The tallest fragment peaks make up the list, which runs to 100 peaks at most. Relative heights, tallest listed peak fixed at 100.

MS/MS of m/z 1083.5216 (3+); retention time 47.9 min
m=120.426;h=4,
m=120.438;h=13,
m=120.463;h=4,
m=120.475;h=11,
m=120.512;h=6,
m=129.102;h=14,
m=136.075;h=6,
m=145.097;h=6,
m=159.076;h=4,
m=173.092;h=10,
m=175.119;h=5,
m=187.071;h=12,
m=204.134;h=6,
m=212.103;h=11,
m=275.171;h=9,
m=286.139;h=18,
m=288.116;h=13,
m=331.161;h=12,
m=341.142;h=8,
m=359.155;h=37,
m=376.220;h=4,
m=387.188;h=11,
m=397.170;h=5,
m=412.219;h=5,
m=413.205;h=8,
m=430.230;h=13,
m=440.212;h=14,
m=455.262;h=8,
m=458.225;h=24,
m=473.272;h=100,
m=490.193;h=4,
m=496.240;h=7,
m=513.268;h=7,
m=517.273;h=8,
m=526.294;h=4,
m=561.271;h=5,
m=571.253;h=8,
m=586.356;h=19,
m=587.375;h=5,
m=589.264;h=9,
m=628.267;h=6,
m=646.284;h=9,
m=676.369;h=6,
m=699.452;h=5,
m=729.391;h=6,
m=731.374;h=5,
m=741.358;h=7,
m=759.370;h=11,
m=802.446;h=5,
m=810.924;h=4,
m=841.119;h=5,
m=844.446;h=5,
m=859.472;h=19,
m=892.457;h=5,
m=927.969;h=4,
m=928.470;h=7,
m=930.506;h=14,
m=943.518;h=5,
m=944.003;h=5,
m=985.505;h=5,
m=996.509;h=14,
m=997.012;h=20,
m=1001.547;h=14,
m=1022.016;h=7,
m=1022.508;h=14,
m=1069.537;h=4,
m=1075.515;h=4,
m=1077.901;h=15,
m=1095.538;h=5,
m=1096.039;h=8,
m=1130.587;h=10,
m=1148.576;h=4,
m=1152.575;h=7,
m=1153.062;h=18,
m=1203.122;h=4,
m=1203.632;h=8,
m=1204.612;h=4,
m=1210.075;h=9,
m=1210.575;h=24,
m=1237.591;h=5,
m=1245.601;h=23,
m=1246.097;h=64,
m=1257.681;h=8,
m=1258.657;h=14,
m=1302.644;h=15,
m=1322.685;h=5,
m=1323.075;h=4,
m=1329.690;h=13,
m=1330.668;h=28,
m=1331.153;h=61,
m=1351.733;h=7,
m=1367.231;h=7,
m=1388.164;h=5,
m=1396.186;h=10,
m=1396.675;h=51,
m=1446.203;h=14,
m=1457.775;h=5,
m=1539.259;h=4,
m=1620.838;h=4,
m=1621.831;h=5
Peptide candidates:
1. ATGEVMGIADNFGMAYYKAQEAAGCILPTAGK (0.99)
Mods: none
Calculated mass: 3247.5352 Da
Precursor mass error: +2.4 ppm
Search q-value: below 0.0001
Protein: Carbamoyl phosphate synthase large chain (carB, B2UPH5)
Precursor neutral mass: 3247.543 Da
Residues whose order the peaks leave open: A1-T2, G3-E4, G13-M14, C25-I26, G31-K32
Fragment matches: y2 +GK = 204.134 | y3 +A = 275.171 | y4 +T = 376.220 | y5 +P = 473.272 | y6 +L = 586.356 | y8 +CI = 802.446 | y9 +G = 859.472 | y10 +A = 930.506 | y11 +A = 1001.547 | y12 +E = 1130.587 | y13 +Q = 1258.657 | y14 +A = 1329.690 | y15 +K = 1457.775 | y15^2 = 729.391 | y16 +Y = 1620.838 | y16^2 = 810.924 | y17^2 +Y = 892.457 | y18^2 +A = 927.969 | y20^2 +GM = 1022.016 | y21^2 +F = 1095.538 | y22^2 +N = 1152.575 | y23^2 +D = 1210.075 | y24^2 +A = 1245.601 | b2 +AT = 173.092 | b4 +GE = 359.155 | b5 +V = 458.225 | b6 +M = 589.264 | b7 +G = 646.284 | b8 +I = 759.370 | y1-H2O = 129.102 | y5-H2O = 455.262 | b3-H2O = 212.103 | b4-H2O = 341.142 | b5-H2O = 440.212 | b6-H2O = 571.253 | b7-H2O = 628.267 | b8-H2O = 741.358 | a2 = 145.097 | a4 = 331.161 | a5 = 430.230 | a6 = 561.271 | a8 = 731.374 | int. TG = 159.076 | int. GE = 187.071 | int. GEV = 286.139 | int. TGEV = 387.188 | imm(Y) = 136.075 | y18^2 M+1 = 928.470 | y21^2 M+1 = 1096.039 | y23^2 M+1 = 1210.575 | y24^2 M+1 = 1246.097 | y16 M+1 = 1621.831

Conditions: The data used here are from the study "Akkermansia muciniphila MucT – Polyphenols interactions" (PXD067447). Material from Akkermansia muciniphila ATCC BAA-835 was analysed. The sample: strain: MucT (ATCC BAA-835); material: cells; medium: basal medium; treatment: vehicle control; time: 21 h. The protein sample was treated with trypsin for digestion. Instrument: Orbitrap Exploris 480; fragmentation: HCD.